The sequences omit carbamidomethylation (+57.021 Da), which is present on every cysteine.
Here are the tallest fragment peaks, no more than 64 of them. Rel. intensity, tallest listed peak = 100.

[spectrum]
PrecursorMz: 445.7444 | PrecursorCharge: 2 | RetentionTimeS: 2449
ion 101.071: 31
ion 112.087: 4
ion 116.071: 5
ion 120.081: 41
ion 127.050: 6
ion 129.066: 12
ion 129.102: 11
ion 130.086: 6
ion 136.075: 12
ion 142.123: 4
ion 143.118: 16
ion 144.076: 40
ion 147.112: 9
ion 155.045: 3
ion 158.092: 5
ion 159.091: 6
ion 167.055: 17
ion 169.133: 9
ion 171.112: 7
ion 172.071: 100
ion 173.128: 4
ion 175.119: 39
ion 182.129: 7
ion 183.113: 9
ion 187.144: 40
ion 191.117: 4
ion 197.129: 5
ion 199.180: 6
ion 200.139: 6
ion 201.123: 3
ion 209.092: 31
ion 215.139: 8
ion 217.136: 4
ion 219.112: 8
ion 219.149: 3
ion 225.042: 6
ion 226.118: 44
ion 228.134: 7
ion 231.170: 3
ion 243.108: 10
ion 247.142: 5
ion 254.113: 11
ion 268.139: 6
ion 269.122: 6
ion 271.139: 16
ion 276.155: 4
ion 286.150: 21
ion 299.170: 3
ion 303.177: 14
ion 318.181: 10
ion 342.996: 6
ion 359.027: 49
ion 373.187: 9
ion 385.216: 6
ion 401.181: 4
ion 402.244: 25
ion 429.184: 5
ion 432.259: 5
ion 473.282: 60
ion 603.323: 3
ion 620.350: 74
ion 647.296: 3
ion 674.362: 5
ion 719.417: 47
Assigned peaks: 101.071 (imm. Q), 112.087 (imm. R-NH3), 120.081 (imm. F), 143.118 (internal AV-CO), 144.076 (a1+), 158.092 (y1-NH3+), 171.112 (internal AV), 172.071 (b1+), 175.119 (y1+), 191.117 (internal FA-CO), 200.139 (internal VQ-CO), 219.112 (internal FA), 219.149 (internal VF-CO), 228.134 (internal VQ), 247.142 (internal VF), 254.113 (b2-NH3+), 271.139 (b2+), 286.150 (y2-NH3+), 299.170 (internal AVQ), 303.177 (y2+), 318.181 (internal VFA), 385.216 (y3-NH3+), 401.181 (b3-NH3+), 402.244 (y3+), 473.282 (y4+), 603.323 (y5-NH3+), 620.350 (y5+), 719.417 (y6+)
ID: [+43.0058]-QVFAVQR
Chance of being right: 0.85
Next best: anything else (confidence 0.15)
Modified residues: carbamylation on the N-terminus | Chemical formula: C39H63N13O11 | Theoretical neutral mass: 889.4770 Da | Precursor mass error: -3.1 ppm | Explained intensity: 62% | Bond coverage: 6 of 6 | Protein: Neutrophil elastase (ELANE, P08246) | Species: Homo sapiens | Precursor neutral mass: 889.474 Da | Stretches of unproven order: none

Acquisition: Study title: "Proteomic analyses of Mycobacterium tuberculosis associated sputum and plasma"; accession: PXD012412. The study covers Mycobacterium tuberculosis and Homo sapiens. Recorded for this sample: extract: FASP tryptic digest. Proteins were subjected to digestion with trypsin. Fragmentation by HCD; spectra measured on Q Exactive.